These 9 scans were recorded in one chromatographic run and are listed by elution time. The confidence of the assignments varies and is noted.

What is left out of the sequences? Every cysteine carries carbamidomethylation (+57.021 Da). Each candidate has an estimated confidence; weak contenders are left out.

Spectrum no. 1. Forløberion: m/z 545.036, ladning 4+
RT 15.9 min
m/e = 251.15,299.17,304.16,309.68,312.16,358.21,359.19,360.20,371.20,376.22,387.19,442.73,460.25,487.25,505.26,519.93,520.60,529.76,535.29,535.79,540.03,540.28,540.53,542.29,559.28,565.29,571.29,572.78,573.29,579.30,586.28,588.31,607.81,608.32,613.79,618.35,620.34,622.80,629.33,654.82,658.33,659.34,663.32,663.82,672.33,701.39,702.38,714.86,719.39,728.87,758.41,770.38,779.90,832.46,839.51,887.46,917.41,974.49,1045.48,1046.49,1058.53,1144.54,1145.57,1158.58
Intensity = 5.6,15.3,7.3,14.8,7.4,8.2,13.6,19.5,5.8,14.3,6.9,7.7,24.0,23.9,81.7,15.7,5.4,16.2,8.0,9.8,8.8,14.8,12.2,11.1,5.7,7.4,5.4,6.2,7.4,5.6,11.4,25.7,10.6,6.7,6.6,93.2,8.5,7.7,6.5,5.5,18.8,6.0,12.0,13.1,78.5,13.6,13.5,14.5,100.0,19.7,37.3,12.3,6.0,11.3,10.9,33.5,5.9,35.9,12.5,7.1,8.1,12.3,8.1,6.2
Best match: AQVKDSEGKDVGEITLEQTK with an M+2 precursor [0.99]
Calculated mass: 2174.1067 Da
Explained intensity: 61%
Neutral mass: 2176.115 Da (M+2 peak)
Residues the ladder does not order: A1-Q2, K4-D5, E7-D10, Q18-K20
Annotation: {"376.22": "y3", "505.26": "y4", "618.35": "y5", "309.68": "y5++", "719.39": "y6", "360.20": "y6++", "659.34": "y18+++", "299.17": "b3", "542.29": "b5", "629.33": "b6", "529.76": "b10++", "579.30": "b11++", "607.81": "b12++", "672.33": "b13++", "728.87": "b14++", "519.93": "b15+++", "358.21": "y3-H2O", "359.19": "y3-NH3", "487.25": "y4-H2O", "701.39": "y6-H2O", "608.32": "y11-NH3++", "663.32": "b13-H2O++", "663.82": "b13-NH3++", "770.38": "b15-H2O++", "540.03": "precursor-H2O++++", "540.28": "precursor-NH3++++", "371.20": "internal LEQ", "540.53": "precursor-NH3++++ M+1"}

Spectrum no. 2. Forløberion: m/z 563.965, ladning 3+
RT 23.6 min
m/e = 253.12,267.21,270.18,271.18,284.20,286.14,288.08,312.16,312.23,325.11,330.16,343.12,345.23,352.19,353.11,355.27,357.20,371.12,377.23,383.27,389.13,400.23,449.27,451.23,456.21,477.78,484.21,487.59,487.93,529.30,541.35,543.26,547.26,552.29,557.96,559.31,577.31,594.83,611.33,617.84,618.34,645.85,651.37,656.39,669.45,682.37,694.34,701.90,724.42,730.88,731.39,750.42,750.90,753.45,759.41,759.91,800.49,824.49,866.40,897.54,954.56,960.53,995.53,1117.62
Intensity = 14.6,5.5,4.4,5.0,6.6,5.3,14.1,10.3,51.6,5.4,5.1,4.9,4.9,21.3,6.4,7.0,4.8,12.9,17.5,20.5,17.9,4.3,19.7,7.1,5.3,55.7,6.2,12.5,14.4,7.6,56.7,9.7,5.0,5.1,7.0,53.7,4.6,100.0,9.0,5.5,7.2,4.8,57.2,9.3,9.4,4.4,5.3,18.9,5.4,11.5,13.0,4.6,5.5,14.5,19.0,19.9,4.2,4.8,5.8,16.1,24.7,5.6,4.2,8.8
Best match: GDDTLAYGPMKPVGLR [0.90]
Calculated mass: 1688.8556 Da
Explained intensity: 60%
Neutral mass: 1688.873 Da
Residues the ladder does not order: G1-D2, P9-M10, P12-V13, G14-R16
Annotation: {"345.23": "y3", "541.35": "y5", "271.18": "y5++", "669.45": "y6", "897.54": "y8", "449.27": "y8++", "954.56": "y9", "477.78": "y9++", "1117.62": "y10", "559.31": "y10++", "594.83": "y11++", "651.37": "y12++", "701.90": "y13++", "759.41": "y14++", "288.08": "b3", "389.13": "b4", "750.90": "y14-NH3++", "371.12": "b4-H2O", "484.21": "b5-H2O", "557.96": "precursor-H2O+++", "270.18": "internal VGL", "330.16": "internal DTL", "357.20": "internal PMK", "759.91": "y14++ M+1"}

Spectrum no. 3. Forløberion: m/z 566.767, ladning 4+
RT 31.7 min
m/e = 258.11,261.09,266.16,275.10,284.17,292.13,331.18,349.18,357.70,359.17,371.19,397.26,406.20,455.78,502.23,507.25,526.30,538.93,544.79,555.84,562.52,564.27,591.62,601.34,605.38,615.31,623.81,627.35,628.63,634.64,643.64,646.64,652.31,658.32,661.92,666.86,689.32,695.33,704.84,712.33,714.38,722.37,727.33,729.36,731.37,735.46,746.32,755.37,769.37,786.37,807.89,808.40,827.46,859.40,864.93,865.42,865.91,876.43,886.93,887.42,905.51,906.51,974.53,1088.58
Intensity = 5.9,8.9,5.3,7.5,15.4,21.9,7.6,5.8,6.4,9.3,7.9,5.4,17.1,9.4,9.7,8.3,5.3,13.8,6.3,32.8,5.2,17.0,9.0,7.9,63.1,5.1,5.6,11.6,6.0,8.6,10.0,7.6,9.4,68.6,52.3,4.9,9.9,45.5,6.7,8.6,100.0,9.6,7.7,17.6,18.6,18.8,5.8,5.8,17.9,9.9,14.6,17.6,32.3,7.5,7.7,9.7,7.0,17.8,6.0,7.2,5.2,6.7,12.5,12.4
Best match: YQAEGTPLVVLAGAEYGTGSSR and a calcium ion in place of two protons (+37.947 Da), position not fixed by the fragments [0.40]
Neutral mass: 2263.039 Da
Annotation: {"349.18": "y3", "406.20": "y4", "507.25": "y5", "564.27": "y6", "727.33": "y7", "807.89": "y16++", "886.93": "y18++", "292.13": "b2", "331.18": "y3-H2O", "275.10": "b2-NH3", "808.40": "y16++ M+1", "887.42": "y18++ M+1"}

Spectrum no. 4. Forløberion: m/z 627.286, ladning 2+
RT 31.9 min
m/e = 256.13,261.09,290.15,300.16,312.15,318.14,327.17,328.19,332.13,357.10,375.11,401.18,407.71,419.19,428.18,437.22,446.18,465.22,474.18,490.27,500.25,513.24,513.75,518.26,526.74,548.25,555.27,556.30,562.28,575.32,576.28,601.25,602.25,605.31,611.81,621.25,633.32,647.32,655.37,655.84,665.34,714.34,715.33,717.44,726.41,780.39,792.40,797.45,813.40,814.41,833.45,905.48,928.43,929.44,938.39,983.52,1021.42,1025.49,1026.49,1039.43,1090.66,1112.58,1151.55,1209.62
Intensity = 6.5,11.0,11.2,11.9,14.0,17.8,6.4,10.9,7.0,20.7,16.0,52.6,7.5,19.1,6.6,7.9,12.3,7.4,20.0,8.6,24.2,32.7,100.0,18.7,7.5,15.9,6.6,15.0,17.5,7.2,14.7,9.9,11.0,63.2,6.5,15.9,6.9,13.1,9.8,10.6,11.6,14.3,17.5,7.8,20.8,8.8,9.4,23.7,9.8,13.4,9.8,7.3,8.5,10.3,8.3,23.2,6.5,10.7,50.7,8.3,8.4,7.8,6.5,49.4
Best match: DDSGVFPGYTVP [0.85]
Calculated mass: 1252.5612 Da
Explained intensity: 13%
Neutral mass: 1252.557 Da
Peptide ends: one end was not made by the enzyme
Residues the ladder does not order: D1-G4, P7-Y9, V11-P12
Annotation: {"633.32": "y6", "780.39": "y7", "375.11": "b4", "474.18": "b5", "621.25": "b6", "938.39": "b9", "1039.43": "b10", "518.26": "y5-H2O", "357.10": "b4-H2O", "1021.42": "b10-H2O"}

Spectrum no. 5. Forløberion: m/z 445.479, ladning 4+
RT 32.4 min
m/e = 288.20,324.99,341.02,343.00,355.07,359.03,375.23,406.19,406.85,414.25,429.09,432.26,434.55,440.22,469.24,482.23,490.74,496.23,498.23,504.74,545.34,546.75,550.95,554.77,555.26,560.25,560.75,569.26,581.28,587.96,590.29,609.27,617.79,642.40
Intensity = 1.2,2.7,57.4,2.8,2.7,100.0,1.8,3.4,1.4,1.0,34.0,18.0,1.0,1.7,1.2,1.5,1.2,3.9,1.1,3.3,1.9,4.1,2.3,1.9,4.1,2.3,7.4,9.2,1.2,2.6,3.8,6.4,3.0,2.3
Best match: QSGTLLALGEEPIGSLR with a calcium ion in place of two protons (+37.947 Da); the site is not settled [0.40]
Neutral mass: 1777.887 Da
Annotation: {"288.20": "y2", "375.23": "y3", "432.26": "y4", "545.34": "y5", "642.40": "y6", "498.23": "y9++", "554.77": "y10++", "590.29": "y11++", "414.25": "y4-H2O", "581.28": "y11-H2O++", "469.24": "b5-H2O"}

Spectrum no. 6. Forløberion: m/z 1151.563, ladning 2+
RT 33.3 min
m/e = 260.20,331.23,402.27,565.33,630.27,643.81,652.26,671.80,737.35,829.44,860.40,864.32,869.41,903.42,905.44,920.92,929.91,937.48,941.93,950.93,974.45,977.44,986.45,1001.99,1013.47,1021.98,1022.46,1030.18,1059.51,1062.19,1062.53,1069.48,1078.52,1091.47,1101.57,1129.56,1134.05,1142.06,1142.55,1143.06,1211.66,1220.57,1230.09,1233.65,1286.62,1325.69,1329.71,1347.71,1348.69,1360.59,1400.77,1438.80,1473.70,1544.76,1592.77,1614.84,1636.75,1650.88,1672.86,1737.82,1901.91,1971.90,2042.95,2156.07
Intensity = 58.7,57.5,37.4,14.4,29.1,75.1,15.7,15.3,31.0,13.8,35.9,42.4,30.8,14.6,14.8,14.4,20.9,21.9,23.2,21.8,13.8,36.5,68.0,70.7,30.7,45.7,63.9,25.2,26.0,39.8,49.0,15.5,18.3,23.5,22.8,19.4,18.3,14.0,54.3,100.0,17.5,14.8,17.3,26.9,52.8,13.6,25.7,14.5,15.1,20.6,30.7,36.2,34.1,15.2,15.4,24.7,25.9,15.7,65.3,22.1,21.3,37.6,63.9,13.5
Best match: ALDENSPDINPTALYTYAAIK plus a sodium ion in place of a proton (+21.982 Da), site not determined [0.90]
Neutral mass: 2301.111 Da
Annotation: {"260.20": "y2", "331.23": "y3", "402.27": "y4", "565.33": "y5", "829.44": "y7", "1211.66": "y11", "1325.69": "y12", "1438.80": "y13", "1672.86": "y15", "937.48": "y17++", "1001.99": "y18++", "1059.51": "y19++", "630.27": "b6", "864.32": "b8", "1091.47": "b10", "1360.59": "b13", "1473.70": "b14", "1636.75": "b15", "1737.82": "b16", "1971.90": "b18", "2042.95": "b19", "1142.55": "precursor-H2O++", "1143.06": "precursor-NH3++"}

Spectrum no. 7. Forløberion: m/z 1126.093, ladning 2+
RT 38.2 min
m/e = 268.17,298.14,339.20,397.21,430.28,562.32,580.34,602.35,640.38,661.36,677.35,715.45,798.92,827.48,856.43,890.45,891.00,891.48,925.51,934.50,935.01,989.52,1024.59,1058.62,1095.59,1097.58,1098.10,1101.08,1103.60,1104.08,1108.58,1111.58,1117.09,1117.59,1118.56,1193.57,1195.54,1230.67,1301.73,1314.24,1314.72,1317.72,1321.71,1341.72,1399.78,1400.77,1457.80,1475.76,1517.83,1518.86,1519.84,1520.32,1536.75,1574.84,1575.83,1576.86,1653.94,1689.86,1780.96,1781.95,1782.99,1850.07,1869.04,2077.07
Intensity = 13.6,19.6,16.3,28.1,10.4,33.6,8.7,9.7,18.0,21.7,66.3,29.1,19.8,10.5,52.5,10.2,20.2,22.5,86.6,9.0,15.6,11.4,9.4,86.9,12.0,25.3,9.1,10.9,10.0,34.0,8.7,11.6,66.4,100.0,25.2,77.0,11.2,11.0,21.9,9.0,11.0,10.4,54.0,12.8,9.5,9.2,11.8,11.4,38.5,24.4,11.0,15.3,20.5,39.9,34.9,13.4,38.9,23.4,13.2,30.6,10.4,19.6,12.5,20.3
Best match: VLIVDDVASSGDTLELATALAR with a sodium ion in place of a proton (+21.982 Da); the site is not settled [0.40]
Neutral mass: 2250.171 Da
Annotation: {"430.28": "y4", "602.35": "y6", "715.45": "y7", "1058.62": "y10", "1230.67": "y12", "1317.72": "y13", "1475.76": "y15", "1574.84": "y16", "1689.86": "y17", "562.32": "b5", "677.35": "b6", "1193.57": "b12", "1536.75": "b15", "2077.07": "b21", "1117.09": "precursor-H2O++", "1117.59": "precursor-NH3++"}

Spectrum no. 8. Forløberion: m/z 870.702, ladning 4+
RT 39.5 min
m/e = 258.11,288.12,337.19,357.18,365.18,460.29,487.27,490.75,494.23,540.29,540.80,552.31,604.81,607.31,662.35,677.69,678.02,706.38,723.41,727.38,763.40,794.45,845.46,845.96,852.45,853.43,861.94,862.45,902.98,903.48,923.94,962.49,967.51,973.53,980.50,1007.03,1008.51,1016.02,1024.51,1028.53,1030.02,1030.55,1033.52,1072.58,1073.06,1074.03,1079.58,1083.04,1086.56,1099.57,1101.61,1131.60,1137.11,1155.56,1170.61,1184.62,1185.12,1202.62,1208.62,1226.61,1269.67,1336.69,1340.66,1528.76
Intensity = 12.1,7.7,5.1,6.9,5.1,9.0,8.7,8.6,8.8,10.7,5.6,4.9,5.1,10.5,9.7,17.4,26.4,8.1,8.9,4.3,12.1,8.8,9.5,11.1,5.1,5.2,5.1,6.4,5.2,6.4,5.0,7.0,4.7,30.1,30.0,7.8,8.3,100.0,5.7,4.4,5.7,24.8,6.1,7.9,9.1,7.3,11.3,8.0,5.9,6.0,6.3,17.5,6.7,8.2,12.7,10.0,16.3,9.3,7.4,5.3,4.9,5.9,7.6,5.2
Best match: QPGVELVAGEVEQLPEDGPVVIATGPLTSDALTR with a sodium ion in place of a proton (+21.982 Da); the site is not settled [0.40]
Neutral mass: 3478.779 Da
Annotation: {"460.29": "y4", "662.35": "y6", "763.40": "y7", "973.53": "y9", "487.27": "y9++", "1030.55": "y10", "1131.60": "y11", "1202.62": "y12", "902.98": "y18++", "967.51": "y19++", "1016.02": "y20++", "1072.58": "y21++", "723.41": "b7", "794.45": "b8", "980.50": "b10", "1079.58": "b11", "1208.62": "b12", "1336.69": "b13", "1184.62": "y12-H2O", "1007.03": "y20-H2O++", "365.18": "b4-NH3", "494.23": "b5-NH3", "607.31": "b6-NH3", "706.38": "b7-NH3", "962.49": "b10-H2O", "258.11": "internal EQ", "357.18": "internal VEQ", "903.48": "y18++ M+1"}

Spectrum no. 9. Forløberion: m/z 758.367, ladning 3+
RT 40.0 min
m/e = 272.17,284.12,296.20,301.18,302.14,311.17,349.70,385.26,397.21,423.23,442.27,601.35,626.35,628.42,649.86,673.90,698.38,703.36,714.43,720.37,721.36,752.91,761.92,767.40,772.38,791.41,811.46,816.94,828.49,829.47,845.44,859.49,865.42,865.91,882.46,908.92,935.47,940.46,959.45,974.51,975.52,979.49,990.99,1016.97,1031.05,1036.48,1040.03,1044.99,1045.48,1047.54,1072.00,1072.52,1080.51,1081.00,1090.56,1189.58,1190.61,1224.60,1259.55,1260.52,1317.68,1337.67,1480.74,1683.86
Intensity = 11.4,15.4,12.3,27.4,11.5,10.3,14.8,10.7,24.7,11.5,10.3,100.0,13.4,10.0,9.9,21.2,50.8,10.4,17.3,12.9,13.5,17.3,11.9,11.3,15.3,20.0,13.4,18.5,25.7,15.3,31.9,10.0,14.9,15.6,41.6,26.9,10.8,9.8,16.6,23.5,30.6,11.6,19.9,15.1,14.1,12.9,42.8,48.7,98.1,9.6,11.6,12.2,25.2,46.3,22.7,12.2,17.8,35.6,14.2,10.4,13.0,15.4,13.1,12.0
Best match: LAGNTSWSTFGDWNLPMVVR and a sodium ion in place of a proton (+21.982 Da), position not fixed by the fragments [0.90]
Neutral mass: 2272.079 Da
Annotation: {"601.35": "y5", "301.18": "y5++", "714.43": "y6", "828.49": "y7", "772.38": "y13++", "865.42": "y14++", "908.92": "y15++", "959.45": "y16++", "1044.99": "y18++", "1080.51": "y19++", "1259.55": "b12", "811.46": "y7-NH3", "1337.67": "y11-H2O", "1036.48": "y18-NH3++", "1072.00": "y19-NH3++", "1045.48": "y18++ M+1"}

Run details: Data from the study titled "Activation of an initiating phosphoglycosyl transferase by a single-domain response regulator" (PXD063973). The sample was taken from Myxococcus xanthus DK 1622. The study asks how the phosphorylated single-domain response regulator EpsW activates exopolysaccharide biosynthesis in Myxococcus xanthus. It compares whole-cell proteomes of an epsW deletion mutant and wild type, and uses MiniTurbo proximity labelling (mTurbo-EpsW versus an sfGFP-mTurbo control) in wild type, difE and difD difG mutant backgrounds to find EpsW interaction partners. Experimental condition: strain: DK1622 background; material: cells. Protease for the digest: trypsin. Acquisition: HCD on Orbitrap Exploris 480.